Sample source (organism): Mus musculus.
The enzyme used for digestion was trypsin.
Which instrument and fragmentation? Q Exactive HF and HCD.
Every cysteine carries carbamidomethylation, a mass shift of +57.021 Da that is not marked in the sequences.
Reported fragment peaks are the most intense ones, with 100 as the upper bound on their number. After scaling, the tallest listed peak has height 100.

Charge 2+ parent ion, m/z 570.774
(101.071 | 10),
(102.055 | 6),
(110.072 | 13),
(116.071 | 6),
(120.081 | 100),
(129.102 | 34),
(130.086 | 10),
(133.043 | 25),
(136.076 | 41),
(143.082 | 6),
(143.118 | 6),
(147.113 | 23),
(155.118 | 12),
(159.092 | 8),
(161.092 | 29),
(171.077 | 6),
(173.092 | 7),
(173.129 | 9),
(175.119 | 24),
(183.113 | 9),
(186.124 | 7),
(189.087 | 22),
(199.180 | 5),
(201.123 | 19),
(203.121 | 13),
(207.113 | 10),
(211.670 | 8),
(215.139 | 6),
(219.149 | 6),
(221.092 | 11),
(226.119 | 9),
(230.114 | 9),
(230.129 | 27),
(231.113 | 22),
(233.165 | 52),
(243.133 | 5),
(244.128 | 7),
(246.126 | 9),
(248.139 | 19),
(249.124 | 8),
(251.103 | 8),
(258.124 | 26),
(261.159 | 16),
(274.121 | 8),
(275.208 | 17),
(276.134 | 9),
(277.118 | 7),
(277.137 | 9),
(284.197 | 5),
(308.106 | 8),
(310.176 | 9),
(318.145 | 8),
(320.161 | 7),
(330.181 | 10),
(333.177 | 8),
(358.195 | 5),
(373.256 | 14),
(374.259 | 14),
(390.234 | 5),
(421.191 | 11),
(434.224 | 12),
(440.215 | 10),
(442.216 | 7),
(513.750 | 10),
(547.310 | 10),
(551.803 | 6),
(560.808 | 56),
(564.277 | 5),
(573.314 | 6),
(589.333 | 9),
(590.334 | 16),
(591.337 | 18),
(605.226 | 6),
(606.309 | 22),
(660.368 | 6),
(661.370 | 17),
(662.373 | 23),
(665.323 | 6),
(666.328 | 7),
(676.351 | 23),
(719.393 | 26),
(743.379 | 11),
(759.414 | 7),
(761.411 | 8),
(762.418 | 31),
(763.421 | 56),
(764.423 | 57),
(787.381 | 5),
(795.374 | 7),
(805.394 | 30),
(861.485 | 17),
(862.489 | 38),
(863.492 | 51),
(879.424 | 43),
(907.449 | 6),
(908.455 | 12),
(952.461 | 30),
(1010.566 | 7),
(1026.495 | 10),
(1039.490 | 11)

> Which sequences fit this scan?
1) TSFEELTGEK - 99%

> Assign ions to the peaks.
[(120.081, "imm(F)"), (129.102, "y1-H2O"), (805.394, "y7"), (952.461, "y8"), (161.092, "a2"), (676.351, "y6"), (147.113, "y1"), (189.087, "b2"), (434.224, "y4"), (1039.490, "y9"), (130.086, "y1-NH3"), (547.310, "y5"), (318.145, "b3-H2O"), (333.177, "y3"), (171.077, "b2-H2O"), (102.055, "imm(E)"), (787.381, "y7-H2O")]

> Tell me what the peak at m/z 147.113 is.
mz=147.113; ion=y1; description=the last residue (K), charge 1+